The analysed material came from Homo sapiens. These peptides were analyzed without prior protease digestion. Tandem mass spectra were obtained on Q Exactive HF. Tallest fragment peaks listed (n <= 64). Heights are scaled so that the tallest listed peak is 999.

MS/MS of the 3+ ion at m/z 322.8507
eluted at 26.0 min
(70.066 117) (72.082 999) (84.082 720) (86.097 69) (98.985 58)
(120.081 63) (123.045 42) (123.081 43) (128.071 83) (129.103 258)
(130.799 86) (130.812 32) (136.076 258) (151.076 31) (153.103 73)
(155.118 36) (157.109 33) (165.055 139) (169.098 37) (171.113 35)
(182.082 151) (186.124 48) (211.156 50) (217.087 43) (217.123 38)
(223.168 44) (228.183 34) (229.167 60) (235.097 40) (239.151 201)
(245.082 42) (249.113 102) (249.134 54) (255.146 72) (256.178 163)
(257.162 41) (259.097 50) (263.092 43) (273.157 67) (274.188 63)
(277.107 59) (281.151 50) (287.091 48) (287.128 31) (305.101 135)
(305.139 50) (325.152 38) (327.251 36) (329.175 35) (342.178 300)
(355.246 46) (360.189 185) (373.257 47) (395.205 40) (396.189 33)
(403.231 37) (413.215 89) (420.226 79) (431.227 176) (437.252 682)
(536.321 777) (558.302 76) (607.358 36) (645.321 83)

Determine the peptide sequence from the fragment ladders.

With a charge of 3+, the precursor at m/z 322.8507 amounts to 965.530 Da as a neutral molecule.

y ladder (C-terminus first), start = water + proton (19.018):
y1 182.082: +163.064 = Y
y2 281.151: +99.069 = V
y3 437.252: +156.101 = R
y4 536.321: +99.069 = V
y5 607.358: +71.037 = A
Remainder from the last y ion to MH+: 359.18 = a gap that this step does not resolve

b series from the N-terminal end, starting value H+ (1.007):
b2 186.124: +185.117 = a gap that may be G + K (this step gives no order)
b3 273.157: +87.033 = S
b4 360.189: +87.032 = S
b5 431.227: +71.038 = A

Putting the steps together: [185.117 Da]SSAVRVY. This is not a full sequence.

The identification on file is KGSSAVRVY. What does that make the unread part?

185.117 = KG (calculated 185.116)
Peptide mass: 965.529 Da (calculated).

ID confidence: 99%
Fragment ions:
* 182.082 = y1
* 281.151 = y2
* 437.252 = y3
* 536.321 = y4
* 607.358 = y5
* 186.124 = b2
* 273.157 = b3
* 360.189 = b4
* 431.227 = b5
* 420.226 = y3-NH3
* 169.098 = b2-NH3
* 255.146 = b3-H2O
* 342.178 = b4-H2O
* 413.215 = b5-H2O
* 403.231 = a5
* 171.113 = internal AV
* 228.183 = internal VR-CO
* 256.178 = internal VR
* 355.246 = internal VRV
* 72.082 = Imm-V
* 84.082 = Imm-K-NH3
* 136.076 = Imm-Y